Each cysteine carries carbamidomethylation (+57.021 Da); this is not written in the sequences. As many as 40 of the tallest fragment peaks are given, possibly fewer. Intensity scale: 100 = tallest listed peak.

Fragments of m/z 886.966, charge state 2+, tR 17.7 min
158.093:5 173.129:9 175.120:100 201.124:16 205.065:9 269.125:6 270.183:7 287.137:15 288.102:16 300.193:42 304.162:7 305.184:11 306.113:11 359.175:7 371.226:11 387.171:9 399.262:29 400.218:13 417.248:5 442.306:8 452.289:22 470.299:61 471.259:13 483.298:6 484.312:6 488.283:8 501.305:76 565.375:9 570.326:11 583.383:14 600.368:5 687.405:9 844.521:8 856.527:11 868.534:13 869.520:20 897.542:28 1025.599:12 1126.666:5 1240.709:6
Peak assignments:
  305.184 y3 +GTK
  501.305 y5 +PV
  600.368 y6 +V
  687.405 y7 +S
  897.542 y9 +PI
  1025.599 y11 +GA
  1240.709 y13 +NT
  205.065 b2 +GM[Oxidation]
  306.113 b3 +T
  483.298 y5-H2O
  288.102 b3-H2O
  387.171 b4-H2O
  300.193 internal ISV
Call: GM[Oxidation]TVQNTGAPISVPVGTK (high)
Modified residues: oxidation on M2
Chemical formula: C75H129N21O26S
Monoisotopic mass: 1771.9138 Da
Bond coverage: 9 of 17
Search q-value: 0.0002
Neutral mass: 1771.917 Da
Order taken from the database: G1-M2, V4-Q5, N6-T7, G8-A9, P10-I11, P14-V15, G16-K18

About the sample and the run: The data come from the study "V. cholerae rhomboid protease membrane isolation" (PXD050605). The sample material stems from Vibrio cholerae O1 biovar El Tor str. N16961. Enzyme used for proteolysis: trypsin. The mass spectrometer used for acquisition was Orbitrap Fusion Lumos.